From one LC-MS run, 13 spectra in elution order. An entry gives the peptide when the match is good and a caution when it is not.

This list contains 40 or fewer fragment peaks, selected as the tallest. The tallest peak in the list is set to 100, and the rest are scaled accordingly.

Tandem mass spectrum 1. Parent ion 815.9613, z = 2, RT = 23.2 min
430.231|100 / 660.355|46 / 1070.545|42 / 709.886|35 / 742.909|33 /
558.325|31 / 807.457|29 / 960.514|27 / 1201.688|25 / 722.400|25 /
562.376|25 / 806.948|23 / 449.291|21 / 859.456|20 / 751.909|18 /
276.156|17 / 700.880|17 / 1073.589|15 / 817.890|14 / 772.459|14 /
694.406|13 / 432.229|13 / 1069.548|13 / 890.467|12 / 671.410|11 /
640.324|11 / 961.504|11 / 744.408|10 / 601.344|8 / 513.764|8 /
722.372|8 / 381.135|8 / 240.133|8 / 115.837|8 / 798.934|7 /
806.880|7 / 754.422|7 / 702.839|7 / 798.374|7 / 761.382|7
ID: LVVHLC[Propionamide]HSLKPGEK 70%
Peak assignments: 276.156 y2, 430.231 y4, 449.291 b4, 558.325 y5, 562.376 b5, 601.344 b10^2, 660.355 y11^2, 671.410 y6, 700.880 y12-H2O^2, 709.886 y12^2, 742.909 b13^2, 806.948 p-H2O^2, 807.457 p-NH3^2, 960.514 b8, 1069.548 y9, 1073.589 b9, 1201.688 b10

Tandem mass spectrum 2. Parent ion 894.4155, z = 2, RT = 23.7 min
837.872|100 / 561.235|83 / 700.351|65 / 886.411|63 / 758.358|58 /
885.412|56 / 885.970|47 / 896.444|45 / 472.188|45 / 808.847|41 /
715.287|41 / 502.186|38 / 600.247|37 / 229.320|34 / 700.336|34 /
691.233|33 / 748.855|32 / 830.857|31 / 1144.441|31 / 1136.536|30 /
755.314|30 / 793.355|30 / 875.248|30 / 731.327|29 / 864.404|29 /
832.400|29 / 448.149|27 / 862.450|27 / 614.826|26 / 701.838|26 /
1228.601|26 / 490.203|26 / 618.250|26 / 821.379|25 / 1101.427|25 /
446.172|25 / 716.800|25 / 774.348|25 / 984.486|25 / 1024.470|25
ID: unassigned

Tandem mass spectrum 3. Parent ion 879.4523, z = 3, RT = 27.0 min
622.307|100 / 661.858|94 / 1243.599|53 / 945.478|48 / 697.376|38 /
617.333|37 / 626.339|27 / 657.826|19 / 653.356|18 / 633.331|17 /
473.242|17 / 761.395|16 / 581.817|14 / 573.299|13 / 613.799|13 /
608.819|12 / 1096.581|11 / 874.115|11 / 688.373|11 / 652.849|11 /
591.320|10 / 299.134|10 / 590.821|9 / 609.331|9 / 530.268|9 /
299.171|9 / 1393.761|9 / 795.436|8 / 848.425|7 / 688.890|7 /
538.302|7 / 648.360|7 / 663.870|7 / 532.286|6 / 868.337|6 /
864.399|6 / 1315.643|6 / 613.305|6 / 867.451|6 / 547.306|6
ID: QAPTKPQAGSAAAAAAPSNPSGAASAQTR isolated at M+1 90%
PTMs: none; Calculated mass: 2634.3110 Da; Explained intensity: 43%; Stretches of unproven order: Q1-A15, P17-S18, G22-A23, A24-R29
Peak assignments: 299.134 internal PSN, 473.242 y10^2, 530.268 y11^2, 613.305 y13-H2O^2, 613.799 y13-NH3^2, 622.307 y13^2, 633.331 y6, 657.826 y14^2, 761.395 y8, 848.425 y9, 945.478 y10, 1243.599 y13

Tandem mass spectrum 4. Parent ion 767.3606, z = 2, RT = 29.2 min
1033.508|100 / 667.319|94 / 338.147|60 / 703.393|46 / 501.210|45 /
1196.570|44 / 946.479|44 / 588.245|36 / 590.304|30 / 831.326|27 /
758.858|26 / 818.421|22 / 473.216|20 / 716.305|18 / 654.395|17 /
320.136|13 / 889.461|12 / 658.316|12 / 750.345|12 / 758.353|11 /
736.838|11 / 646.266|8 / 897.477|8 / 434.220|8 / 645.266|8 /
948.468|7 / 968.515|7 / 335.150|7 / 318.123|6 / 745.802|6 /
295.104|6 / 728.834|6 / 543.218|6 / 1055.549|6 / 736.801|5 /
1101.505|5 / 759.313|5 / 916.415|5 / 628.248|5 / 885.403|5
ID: unassigned

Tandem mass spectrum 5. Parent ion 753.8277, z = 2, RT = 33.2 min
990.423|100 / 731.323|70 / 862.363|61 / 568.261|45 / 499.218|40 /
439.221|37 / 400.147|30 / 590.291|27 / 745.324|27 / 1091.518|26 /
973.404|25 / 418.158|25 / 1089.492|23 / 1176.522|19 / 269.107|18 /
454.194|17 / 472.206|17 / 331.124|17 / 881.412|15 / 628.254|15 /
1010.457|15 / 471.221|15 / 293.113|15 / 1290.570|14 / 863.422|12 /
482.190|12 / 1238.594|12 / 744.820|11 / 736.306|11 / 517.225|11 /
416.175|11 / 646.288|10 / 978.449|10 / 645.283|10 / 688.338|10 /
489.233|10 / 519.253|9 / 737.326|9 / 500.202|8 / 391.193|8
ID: unassigned

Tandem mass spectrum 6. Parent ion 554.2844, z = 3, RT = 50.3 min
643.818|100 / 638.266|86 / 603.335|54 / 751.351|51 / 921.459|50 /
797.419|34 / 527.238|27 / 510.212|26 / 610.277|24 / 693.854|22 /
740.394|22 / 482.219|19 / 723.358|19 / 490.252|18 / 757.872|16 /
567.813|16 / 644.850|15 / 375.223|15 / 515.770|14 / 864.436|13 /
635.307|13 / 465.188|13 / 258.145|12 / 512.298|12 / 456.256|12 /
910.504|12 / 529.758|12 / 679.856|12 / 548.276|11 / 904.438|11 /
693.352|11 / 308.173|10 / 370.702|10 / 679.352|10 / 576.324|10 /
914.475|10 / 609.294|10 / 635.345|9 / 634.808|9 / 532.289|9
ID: [Glu->pyro-Glu]-ENFHQLLGHLDVEK 75%
Peak assignments: 258.145 y2-H2O, 308.173 internal LGH, 370.702 y6^2, 375.223 y3, 482.219 a4, 490.252 y4, 510.212 b4, 512.298 y9^2, 527.238 internal NFHQ, 529.758 b9^2, 548.276 p-H2O^3, 567.813 y10-NH3^2, 576.324 y10^2, 603.335 y5, 610.277 a5, 634.808 b11-H2O^2, 635.307 b11-NH3^2, 638.266 b5, 643.818 b11^2, 644.850 y11^2, 693.352 b12^2, 723.358 y6-NH3, 740.394 y6, 751.351 b6, 757.872 b13^2, 797.419 y7, 864.436 b7, 904.438 b8-NH3, 910.504 y8, 921.459 b8

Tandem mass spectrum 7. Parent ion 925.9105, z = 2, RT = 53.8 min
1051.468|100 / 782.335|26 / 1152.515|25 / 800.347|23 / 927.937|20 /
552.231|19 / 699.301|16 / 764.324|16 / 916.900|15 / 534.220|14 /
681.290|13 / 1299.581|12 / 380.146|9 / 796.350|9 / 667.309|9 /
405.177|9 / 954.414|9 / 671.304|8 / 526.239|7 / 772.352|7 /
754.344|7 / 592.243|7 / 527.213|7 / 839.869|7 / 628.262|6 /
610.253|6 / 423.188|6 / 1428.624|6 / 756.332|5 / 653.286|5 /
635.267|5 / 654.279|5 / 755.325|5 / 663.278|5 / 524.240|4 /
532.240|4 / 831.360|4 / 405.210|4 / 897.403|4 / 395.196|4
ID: unidentified

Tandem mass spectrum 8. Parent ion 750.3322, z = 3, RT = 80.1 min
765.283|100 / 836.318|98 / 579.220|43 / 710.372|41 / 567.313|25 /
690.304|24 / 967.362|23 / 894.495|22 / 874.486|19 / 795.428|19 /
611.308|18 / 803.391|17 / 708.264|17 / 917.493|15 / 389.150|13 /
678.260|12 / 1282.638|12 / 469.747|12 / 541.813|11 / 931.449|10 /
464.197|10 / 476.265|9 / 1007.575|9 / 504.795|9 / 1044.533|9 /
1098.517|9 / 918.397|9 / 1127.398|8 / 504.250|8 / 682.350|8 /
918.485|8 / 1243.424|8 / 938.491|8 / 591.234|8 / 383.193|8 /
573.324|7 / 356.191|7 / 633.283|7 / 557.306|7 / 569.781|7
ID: none found

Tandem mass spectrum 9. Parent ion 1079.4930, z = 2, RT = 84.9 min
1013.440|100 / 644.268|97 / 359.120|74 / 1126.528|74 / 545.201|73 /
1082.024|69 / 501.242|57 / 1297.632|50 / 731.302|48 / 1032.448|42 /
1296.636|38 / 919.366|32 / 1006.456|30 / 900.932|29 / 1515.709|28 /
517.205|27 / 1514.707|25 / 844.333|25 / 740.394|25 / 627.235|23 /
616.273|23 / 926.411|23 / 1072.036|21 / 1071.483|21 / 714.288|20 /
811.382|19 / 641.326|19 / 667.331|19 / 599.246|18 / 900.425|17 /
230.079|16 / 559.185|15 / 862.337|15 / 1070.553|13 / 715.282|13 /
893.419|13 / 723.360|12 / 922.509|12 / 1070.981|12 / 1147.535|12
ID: unassigned

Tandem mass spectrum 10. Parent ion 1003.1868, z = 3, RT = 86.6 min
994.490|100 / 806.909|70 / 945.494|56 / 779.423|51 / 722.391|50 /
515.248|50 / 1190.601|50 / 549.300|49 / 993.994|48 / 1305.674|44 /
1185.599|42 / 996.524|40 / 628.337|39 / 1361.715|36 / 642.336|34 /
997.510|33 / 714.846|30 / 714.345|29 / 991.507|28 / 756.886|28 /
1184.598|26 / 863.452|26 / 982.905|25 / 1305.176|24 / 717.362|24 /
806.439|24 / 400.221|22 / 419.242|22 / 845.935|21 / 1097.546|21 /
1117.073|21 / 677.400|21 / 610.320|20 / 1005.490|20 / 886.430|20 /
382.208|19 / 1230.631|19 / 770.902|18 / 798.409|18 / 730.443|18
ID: unidentified

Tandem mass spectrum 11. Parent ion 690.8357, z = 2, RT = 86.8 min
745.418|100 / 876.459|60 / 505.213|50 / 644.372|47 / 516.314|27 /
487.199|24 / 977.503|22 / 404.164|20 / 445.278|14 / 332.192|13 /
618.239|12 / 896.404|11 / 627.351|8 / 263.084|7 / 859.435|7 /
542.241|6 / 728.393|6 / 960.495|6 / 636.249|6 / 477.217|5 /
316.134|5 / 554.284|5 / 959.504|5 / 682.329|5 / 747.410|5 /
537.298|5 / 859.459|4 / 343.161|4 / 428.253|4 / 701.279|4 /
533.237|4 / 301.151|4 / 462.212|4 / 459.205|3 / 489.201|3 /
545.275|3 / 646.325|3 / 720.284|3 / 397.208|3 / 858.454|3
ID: C[Pyro-carbamidomethyl]FLTMTQALNAK 70%
Peak assignments: 263.084 a2, 301.151 internal TQA, 332.192 y3, 404.164 b3, 428.253 y4-NH3, 445.278 y4, 477.217 a4, 487.199 b4-H2O, 505.213 b4, 516.314 y5, 618.239 b5-H2O, 627.351 y6-NH3, 636.249 b5, 644.372 y6, 682.329 p-NH3^2, 728.393 y7-NH3, 745.418 y7, 858.454 y8-H2O, 859.435 y8-NH3, 876.459 y8, 959.504 y9-H2O, 960.495 y9-NH3, 977.503 y9

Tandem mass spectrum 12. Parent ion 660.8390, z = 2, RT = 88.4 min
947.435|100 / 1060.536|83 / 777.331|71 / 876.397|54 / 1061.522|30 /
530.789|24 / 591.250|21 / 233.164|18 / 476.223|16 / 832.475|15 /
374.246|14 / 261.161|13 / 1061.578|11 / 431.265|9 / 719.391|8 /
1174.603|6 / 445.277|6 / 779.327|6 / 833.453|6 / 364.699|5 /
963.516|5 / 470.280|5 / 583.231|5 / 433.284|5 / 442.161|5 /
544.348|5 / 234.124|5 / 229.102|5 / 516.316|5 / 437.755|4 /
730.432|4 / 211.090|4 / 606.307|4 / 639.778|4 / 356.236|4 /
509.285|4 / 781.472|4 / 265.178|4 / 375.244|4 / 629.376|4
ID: LLFAVWDWDR 45%; LFLAVWDWDR 30%
Peak assignments, assuming the first: 233.164 internal LF-CO, 261.161 internal LF, 356.236 b3-H2O, 374.246 b3, 431.265 internal LFAV, 445.277 b4, 476.223 y3, 544.348 b5, 591.250 y4, 730.432 b6, 777.331 y5, 876.397 y6, 947.435 y7

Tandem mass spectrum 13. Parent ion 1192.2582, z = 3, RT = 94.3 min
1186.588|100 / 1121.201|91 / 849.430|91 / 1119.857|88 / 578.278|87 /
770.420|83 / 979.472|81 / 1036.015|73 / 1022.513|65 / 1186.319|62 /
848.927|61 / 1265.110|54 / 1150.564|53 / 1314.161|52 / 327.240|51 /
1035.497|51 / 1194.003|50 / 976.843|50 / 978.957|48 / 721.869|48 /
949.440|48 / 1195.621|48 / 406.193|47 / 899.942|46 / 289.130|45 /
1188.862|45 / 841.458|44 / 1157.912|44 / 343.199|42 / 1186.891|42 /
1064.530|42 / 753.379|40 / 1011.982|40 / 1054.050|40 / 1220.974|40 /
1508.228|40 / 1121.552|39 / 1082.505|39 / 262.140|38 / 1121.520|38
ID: unknown

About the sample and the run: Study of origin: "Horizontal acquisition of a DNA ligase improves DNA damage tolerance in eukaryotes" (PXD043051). Sample from Adineta vaga. Conditions of this sample: material: whole animal soluble protein extract. Protein cleavage by trypsin. Note that the instrument was timsTOF Pro.